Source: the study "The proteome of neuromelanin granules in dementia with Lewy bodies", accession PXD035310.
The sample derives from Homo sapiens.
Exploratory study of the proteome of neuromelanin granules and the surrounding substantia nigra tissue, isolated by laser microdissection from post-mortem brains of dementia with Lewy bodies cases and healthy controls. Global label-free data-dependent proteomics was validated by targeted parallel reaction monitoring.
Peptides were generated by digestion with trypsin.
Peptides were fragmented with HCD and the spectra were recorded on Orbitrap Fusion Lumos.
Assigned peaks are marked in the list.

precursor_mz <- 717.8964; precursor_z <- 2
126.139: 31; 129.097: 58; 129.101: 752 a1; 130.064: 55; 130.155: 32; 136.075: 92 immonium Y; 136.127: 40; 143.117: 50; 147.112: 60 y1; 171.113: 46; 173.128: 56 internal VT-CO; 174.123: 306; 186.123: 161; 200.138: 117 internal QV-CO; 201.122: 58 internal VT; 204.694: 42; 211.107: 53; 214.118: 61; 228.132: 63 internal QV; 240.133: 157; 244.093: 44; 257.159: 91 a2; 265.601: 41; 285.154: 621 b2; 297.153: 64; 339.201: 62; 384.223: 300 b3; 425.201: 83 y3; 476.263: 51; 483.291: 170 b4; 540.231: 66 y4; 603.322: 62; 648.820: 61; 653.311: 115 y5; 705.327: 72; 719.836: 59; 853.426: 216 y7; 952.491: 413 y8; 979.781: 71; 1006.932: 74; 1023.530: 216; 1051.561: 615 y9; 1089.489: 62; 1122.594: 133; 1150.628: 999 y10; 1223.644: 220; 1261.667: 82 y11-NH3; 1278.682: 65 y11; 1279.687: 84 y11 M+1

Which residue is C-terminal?
Lysine, K.

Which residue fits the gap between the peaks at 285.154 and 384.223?
Here the gap is 99.069, a match for valine (V) with its residue mass of 99.068.

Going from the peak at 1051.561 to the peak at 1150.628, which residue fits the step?
Gap of 99.067 observed, consistent with residue mass 99.068 for valine (V).

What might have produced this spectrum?
(cam)-VQVVVTVLDYDK (confidence 85%)

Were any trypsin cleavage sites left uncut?
Zero missed sites.

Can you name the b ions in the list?
b2, b3 and b4.

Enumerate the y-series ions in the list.
y1, y3, y4, y5, y7, y8, y9, y10 and y11.